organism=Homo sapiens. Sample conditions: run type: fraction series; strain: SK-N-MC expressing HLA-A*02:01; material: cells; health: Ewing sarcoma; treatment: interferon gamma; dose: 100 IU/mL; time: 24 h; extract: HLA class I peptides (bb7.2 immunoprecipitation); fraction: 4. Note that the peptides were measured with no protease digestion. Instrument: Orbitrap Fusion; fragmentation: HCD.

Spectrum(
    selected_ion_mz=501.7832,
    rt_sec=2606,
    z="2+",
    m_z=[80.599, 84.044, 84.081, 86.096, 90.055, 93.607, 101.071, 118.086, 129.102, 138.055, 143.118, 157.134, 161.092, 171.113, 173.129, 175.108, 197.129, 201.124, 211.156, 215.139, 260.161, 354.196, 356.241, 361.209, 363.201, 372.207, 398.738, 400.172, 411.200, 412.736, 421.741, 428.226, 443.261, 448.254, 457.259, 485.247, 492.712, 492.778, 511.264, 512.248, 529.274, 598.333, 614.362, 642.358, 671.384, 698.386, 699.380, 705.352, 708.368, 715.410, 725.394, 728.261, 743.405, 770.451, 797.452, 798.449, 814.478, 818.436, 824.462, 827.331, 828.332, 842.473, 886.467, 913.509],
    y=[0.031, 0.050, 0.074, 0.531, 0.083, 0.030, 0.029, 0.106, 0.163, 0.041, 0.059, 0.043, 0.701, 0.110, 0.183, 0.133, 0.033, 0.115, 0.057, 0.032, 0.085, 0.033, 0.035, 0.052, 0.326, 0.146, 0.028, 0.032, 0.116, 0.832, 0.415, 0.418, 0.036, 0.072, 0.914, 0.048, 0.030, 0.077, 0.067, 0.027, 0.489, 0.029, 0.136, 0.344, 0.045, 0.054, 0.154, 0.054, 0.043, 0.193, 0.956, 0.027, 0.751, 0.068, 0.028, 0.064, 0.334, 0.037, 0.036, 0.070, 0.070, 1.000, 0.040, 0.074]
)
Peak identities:
y(1) +A	90.055
y(2) +A	161.092
y(3) +V	260.161
y(4) +T	361.209
b(4)	428.226
b(5) +T	529.274
b(6) +I	642.358
b(7) +T	743.405
b(7)++	372.207
b(8) +V	842.473
b(8)++	421.741
b(9) +A	913.509
b(9)++	457.259
b(4)-NH3	411.200
b(5)-H2O	511.264
b(5)-NH3	512.248
b(7)-H2O	725.394
b(7)-H2O++	363.201
b(8)-H2O	824.462
b(8)-H2O++	412.736
b(9)-H2O++	448.254
a(6)	614.362
a(7)	715.410
a(8)	814.478
parent-H2O++	492.778
int VA-CO	143.118
int VA	171.113
int TV-CO	173.129
int TI-H2O	197.129
int TV	201.124
int TI	215.139
Imm-L/I	86.096
What it could be:
#1 RVGDTITVAA (99%)
Mods: none; Chemical formula: C42H75N13O15; Calculated mass: 1001.5506 Da; Intensity explained: 84%; Protein match: Leucine zipper protein 1 (LUZP1, Q86V48); Protein positions: 1008-1017; Observed mass: 1001.552 Da; Order taken from the database: R1-D4